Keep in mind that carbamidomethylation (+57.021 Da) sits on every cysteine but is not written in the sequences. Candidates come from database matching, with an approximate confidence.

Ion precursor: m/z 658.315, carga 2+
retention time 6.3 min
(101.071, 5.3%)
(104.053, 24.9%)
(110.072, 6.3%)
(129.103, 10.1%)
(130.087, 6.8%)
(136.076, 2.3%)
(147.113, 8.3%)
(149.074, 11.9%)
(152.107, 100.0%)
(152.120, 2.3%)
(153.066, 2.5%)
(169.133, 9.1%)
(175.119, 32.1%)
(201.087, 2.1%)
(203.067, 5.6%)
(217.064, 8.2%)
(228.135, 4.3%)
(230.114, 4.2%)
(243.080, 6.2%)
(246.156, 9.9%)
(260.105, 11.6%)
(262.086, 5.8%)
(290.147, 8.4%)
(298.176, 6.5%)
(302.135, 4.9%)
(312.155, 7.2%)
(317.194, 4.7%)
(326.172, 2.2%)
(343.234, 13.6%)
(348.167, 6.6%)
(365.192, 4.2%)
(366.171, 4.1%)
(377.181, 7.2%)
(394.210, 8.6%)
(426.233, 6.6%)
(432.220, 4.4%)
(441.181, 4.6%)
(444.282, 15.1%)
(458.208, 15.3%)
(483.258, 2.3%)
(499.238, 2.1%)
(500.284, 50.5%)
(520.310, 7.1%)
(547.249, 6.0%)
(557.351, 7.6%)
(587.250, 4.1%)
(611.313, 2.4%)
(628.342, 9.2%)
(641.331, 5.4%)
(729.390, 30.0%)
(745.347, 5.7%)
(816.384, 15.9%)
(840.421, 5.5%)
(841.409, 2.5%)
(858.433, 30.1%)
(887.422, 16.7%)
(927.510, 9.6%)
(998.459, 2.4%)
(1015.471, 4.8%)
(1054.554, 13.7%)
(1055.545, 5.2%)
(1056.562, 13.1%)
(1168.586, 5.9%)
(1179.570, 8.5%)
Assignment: M(ox)NK(cr)ETQPIDR
Match probability: 90%
Modified residues: oxidation on M1 and crotonylation on K3; Monoisotopic mass: 1314.6238 Da; Explained intensity: 39%; Backbone bonds with an ion: 8 of 9; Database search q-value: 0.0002; Protein's organism: Escherichia coli; Order not shown by the fragments: P7-I8
Assigned peaks:
(101.071, 5.3%) (imm Q)
(104.053, 24.9%) (imm M)
(110.072, 6.3%) (?)
(129.103, 10.1%) (?)
(130.087, 6.8%) (?)
(136.076, 2.3%) (?)
(147.113, 8.3%) (?)
(149.074, 11.9%) (?)
(152.107, 100.0%) (?)
(152.120, 2.3%) (?)
(153.066, 2.5%) (?)
(169.133, 9.1%) (?)
(175.119, 32.1%) (y1)
(201.087, 2.1%) (?)
(203.067, 5.6%) (?)
(217.064, 8.2%) (?)
(228.135, 4.3%) (?)
(230.114, 4.2%) (?)
(243.080, 6.2%) (?)
(246.156, 9.9%) (?)
(260.105, 11.6%) (?)
(262.086, 5.8%) (b2)
(290.147, 8.4%) (y2)
(298.176, 6.5%) (?)
(302.135, 4.9%) (?)
(312.155, 7.2%) (?)
(317.194, 4.7%) (?)
(326.172, 2.2%) (internal PID)
(343.234, 13.6%) (?)
(348.167, 6.6%) (?)
(365.192, 4.2%) (?)
(366.171, 4.1%) (?)
(377.181, 7.2%) (?)
(394.210, 8.6%) (b3-CH4SO)
(426.233, 6.6%) (?)
(432.220, 4.4%) (?)
(441.181, 4.6%) (b3-NH3)
(444.282, 15.1%) (?)
(458.208, 15.3%) (b3)
(483.258, 2.3%) (y4-NH3)
(499.238, 2.1%) (?)
(500.284, 50.5%) (y4)
(520.310, 7.1%) (?)
(547.249, 6.0%) (?)
(557.351, 7.6%) (?)
(587.250, 4.1%) (b4)
(611.313, 2.4%) (y5-NH3)
(628.342, 9.2%) (y5)
(641.331, 5.4%) (?)
(729.390, 30.0%) (y6)
(745.347, 5.7%) (?)
(816.384, 15.9%) (?)
(840.421, 5.5%) (y7-H2O)
(841.409, 2.5%) (y7-NH3)
(858.433, 30.1%) (y7)
(887.422, 16.7%) (?)
(927.510, 9.6%) (?)
(998.459, 2.4%) (?)
(1015.471, 4.8%) (?)
(1054.554, 13.7%) (y8)
(1055.545, 5.2%) (?)
(1056.562, 13.1%) (?)
(1168.586, 5.9%) (y9)
(1179.570, 8.5%) (?)

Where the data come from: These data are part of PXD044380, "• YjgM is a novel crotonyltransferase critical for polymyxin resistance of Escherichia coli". The sample was taken from Escherichia coli. Recorded for this sample: material: whole-cell protein; genotype: wild type; extract: crotonyl-lysine peptide enrichment. Protein cleavage by trypsin. Fragmentation: HCD; instrument: Q Exactive.